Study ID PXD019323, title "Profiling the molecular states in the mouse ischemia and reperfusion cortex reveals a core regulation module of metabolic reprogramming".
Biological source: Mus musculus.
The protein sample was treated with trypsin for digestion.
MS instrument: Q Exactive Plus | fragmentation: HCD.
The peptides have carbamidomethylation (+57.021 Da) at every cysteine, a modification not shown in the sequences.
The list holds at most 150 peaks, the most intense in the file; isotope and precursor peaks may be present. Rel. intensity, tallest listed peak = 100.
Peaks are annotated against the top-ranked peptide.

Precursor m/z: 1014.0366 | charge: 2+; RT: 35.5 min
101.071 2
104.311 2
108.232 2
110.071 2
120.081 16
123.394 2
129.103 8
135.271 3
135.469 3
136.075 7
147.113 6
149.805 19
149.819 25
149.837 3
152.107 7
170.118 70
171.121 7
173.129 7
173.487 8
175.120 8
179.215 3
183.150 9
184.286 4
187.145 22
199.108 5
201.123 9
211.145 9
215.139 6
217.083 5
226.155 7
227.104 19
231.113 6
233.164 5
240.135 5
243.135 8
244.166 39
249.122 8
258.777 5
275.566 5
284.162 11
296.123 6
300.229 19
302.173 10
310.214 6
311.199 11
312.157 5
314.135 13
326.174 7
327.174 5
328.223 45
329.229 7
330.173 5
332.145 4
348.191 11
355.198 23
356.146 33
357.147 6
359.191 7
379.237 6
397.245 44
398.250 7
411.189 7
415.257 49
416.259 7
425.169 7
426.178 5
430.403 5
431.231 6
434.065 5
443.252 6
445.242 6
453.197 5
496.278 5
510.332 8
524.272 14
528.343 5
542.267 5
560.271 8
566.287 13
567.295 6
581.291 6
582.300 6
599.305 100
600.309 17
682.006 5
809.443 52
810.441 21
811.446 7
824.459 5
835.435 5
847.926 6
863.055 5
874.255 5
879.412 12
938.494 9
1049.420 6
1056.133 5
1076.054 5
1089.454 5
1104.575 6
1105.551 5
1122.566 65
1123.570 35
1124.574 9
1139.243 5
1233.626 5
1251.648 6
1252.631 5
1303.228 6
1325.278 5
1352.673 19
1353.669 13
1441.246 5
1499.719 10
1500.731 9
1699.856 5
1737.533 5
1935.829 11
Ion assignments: 120.081: immonium F; 129.103: y1-H2O; 147.113: y1; 173.129: int SL-CO; 183.150: int PL-CO; 199.108: int EP-CO; 201.123: int SL; 211.145: int PL; 217.083: int SE; 226.155: y2-H2O; 227.104: int EP; 231.113: int FT-H2O; 244.166: y2; 249.122: int FT; 284.162: int K(+86.04)S-H2O; 296.123: int EPS-H2O; 300.229: a2; 302.173: int K(+86.04)S; 310.214: b2-H2O; 311.199: b2-NH3; 314.135: int EPS; 328.223: b2; 329.229: b2 13C; 348.191: int SLF; 355.198: y3-H2O; 356.146: int PEE; 357.147: int PEE 13C; 397.245: b3-H2O; 398.250: b3-H2O 13C; 411.189: int PSEP; 415.257: b3; 416.259: b3 13C; 453.197: int PEEP; 510.332: b4-H2O; 524.272: int PSEPL; 528.343: b4; 566.287: int PLPEE; 567.295: int PLPEE 13C; 581.291: y5-H2O; 599.305: y5; 600.309: y5 13C; 809.443: y7; 810.441: y7 13C; 811.446: y7 13C2; 938.494: y8; 1104.575: y10-H2O; 1105.551: y10-NH3; 1122.566: y10; 1123.570: y10 13C; 1124.574: y10 13C2; 1233.626: y11-H2O; 1352.673: y12; 1353.669: y12 13C; 1499.719: y13; 1500.731: y13 13C; 1699.856: y15
Proposed peptides:
* LK(+86.04)SLFTEPSEPLPEEPK (prob. 90%)
Modifications: hydroxyisobutyrylation on K2
Mass error: +3.8 ppm
Matched intensity: 67%
Cleavages seen: 10 of 16
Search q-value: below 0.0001
Measured neutral mass: 2026.059 Da